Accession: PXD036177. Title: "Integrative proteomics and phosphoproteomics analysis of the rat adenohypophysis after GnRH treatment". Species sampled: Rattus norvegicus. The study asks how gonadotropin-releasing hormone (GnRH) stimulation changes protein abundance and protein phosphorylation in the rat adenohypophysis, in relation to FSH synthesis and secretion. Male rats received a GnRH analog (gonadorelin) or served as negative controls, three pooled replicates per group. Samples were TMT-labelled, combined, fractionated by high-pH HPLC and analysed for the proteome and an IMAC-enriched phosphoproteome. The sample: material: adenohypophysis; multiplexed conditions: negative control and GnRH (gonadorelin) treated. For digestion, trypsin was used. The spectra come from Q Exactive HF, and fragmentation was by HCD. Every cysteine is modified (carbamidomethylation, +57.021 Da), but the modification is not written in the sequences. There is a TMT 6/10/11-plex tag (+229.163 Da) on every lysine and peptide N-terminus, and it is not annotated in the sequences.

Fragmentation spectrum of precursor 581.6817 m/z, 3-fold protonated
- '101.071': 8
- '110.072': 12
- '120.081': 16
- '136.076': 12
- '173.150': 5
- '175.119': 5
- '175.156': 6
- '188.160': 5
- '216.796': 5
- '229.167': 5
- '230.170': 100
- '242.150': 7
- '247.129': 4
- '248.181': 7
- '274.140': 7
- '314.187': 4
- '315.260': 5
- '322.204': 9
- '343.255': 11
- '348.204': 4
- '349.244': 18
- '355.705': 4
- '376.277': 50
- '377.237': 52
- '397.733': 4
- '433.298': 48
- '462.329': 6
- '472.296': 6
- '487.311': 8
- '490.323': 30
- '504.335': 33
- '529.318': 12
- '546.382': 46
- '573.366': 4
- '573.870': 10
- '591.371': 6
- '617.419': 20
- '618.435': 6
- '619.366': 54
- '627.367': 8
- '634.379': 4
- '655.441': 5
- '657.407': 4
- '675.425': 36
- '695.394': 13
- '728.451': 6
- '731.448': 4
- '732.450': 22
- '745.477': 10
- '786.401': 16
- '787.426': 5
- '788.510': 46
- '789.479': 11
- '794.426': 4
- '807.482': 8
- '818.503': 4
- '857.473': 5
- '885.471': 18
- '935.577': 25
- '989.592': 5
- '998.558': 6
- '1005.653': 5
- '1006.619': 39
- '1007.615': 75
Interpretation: LEGPCVLQIQK 99%
Modifications: only the fixed ones; Formula: C72[13C]8H137N17[15N]2O21S; Calculated mass: 1742.0166 Da; Precursor error: +3.8 ppm; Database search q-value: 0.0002; Protein: Tudor domain-containing protein 3 (Tdrd3, A0A8I6A6B7); Species: Rattus norvegicus; Order not fixed by the main ion series: P4-C5
Labelled peaks:
230.170 cleaved tag
376.277 y1
504.335 y2
617.419 y3
885.471 b6
786.401 b5
529.318 b3
343.255 b1
745.477 y4
101.071 imm(Q)
487.311 y2-NH3
728.451 y4-NH3
998.558 b7
472.296 b2
857.473 a6
315.260 a1